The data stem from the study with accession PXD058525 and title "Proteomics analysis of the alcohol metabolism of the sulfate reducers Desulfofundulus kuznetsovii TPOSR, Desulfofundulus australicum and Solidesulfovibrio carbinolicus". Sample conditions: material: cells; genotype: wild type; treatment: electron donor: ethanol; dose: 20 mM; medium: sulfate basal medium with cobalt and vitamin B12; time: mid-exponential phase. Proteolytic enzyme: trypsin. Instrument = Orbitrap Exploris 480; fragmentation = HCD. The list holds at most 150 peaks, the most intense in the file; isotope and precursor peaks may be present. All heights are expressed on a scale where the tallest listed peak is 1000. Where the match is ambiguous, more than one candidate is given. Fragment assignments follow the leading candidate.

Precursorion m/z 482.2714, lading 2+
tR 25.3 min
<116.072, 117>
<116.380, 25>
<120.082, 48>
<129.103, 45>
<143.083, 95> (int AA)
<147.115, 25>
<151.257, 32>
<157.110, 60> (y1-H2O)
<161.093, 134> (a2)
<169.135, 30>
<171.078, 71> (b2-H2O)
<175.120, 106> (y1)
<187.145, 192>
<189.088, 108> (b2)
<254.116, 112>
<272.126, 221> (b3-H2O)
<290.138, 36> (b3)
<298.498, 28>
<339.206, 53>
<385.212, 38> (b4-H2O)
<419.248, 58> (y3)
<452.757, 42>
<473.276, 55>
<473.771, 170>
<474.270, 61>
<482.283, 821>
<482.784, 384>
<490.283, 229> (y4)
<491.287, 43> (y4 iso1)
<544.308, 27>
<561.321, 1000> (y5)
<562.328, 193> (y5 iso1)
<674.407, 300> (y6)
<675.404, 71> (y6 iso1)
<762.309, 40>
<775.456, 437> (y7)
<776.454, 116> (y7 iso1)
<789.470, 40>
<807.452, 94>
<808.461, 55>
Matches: {"STTIAAMLR": 0.50, "STTLAAMLR": 0.50}
Neutral mass: 962.528 Da